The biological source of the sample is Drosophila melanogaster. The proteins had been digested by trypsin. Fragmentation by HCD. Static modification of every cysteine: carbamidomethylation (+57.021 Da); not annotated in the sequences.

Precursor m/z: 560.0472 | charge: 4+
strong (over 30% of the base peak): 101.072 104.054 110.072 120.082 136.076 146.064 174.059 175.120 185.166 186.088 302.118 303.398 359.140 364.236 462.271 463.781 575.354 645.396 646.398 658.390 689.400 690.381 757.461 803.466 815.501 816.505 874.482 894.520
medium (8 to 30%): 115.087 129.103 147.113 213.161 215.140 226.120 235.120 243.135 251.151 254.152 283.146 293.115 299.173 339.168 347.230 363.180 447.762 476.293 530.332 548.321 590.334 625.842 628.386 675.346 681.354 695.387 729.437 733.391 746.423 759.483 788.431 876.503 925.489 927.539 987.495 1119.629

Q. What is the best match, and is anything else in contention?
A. VPHTLFYEMPQHVQLLER 0.99

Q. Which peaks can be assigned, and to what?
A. 175.120 y1 | 530.332 y4 | 658.390 y5 | 757.461 y6 | 894.520 y7 | 447.762 y7++ | 1119.629 y9 | 625.842 y10++ | 548.321 b5 | 695.387 b6 | 987.495 b8 | 876.503 y7-H2O | 681.354 y11-H2O++ | 363.180 internal-PQH | 101.072 immonium Q | 104.054 immonium M | 110.072 immonium H | 120.082 immonium F | 136.076 immonium Y

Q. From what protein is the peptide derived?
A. von Willebrand factor A domain-containing protein 8 (c12.2, M9PHH0), residues 743 to 760.